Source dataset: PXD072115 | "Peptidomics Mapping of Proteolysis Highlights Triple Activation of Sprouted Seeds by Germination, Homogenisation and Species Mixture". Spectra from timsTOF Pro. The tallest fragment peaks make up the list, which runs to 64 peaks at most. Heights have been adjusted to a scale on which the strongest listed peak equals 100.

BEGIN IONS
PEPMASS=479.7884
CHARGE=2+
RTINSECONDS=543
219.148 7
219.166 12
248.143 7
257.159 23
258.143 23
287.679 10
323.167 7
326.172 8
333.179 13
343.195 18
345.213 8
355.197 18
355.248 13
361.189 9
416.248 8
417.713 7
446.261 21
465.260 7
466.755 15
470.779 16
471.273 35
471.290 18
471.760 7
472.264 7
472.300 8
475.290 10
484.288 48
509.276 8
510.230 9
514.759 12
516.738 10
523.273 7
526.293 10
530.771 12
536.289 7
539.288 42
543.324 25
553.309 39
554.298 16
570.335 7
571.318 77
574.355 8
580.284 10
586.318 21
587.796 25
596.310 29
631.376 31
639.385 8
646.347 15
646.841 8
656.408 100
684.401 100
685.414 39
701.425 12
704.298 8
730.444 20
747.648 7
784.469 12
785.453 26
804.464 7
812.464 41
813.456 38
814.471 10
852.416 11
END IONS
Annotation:
- y2-H2O, 257.159
- y2-NH3, 258.143
- y6-H2O++, 343.195
- b3, 355.248
- prec-H2O++, 470.779
- prec-NH3++, 471.273
- y4, 475.290
- b4, 484.288
- a5, 543.324
- b5-H2O, 553.309
- b5-NH3, 554.298
- b5, 571.318
- y5-H2O, 586.318
- a6, 656.408
- b6, 684.401
- y7-H2O, 784.469
- y7-NH3, 785.453
- b7, 812.464
Proposed peptide: RVVESLQK, probability 99%
Modified residues: none
Elemental formula: C41H75N13O13
Share of listed intensity explained: 51%
Bonds covered: 5 of 7
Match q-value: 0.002